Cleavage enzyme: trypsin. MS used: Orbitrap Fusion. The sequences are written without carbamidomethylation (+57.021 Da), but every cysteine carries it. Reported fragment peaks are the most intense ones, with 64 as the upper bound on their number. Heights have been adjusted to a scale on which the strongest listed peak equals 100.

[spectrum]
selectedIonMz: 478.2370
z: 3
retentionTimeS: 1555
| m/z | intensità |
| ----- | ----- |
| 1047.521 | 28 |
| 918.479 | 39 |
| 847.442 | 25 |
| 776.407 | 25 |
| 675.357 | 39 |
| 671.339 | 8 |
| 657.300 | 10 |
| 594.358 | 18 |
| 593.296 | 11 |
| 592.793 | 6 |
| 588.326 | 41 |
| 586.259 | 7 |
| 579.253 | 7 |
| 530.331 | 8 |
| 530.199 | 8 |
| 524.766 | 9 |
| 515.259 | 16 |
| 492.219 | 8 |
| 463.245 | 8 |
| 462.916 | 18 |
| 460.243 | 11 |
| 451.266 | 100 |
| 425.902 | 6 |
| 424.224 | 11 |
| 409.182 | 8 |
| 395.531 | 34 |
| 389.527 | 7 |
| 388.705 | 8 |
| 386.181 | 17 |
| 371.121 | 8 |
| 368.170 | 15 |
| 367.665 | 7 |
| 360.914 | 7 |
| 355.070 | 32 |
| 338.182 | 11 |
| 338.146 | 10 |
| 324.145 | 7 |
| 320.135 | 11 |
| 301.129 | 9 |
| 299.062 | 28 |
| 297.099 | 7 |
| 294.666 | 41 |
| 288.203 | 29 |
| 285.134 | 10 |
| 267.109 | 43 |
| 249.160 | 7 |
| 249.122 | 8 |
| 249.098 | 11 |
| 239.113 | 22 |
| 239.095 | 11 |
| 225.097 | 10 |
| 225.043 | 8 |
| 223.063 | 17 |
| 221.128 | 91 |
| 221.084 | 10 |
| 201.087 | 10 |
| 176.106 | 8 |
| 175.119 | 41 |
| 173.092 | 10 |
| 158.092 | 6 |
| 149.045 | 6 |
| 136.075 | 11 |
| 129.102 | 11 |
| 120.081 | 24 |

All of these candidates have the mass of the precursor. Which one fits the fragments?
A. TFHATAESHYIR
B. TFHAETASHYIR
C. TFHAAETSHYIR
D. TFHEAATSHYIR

TFHEAATSHYIR, candidate D.

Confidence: near certain
Annotation: 451.266 y3, 221.128 a2, 267.109 internal-HE, 588.326 y4, 175.119 y1, 294.666 y4^2, 675.357 y5, 918.479 y8, 395.531 y10^3, 288.203 y2, 1047.521 y9, 776.407 y6, 847.442 y7, 120.081 imm. F, 239.113 internal-HE-CO, 386.181 b3, 515.259 y9-H2O^2, 368.170 b3-H2O, 136.075 imm. Y, 320.135 internal-HEA-H2O, 424.224 y7^2, 338.182 y5^2, 249.098 internal-HE-H2O, 173.092 internal-AT, 657.300 b6, 338.146 internal-HEA, 285.134 internal-FH, 225.097 internal-SH, 201.087 internal-EA, 301.129 internal-HY, 409.182 internal-HEAA, 388.705 y6^2, 249.122 b2, 586.259 b5, 158.092 y1-NH3, 592.793 y10^2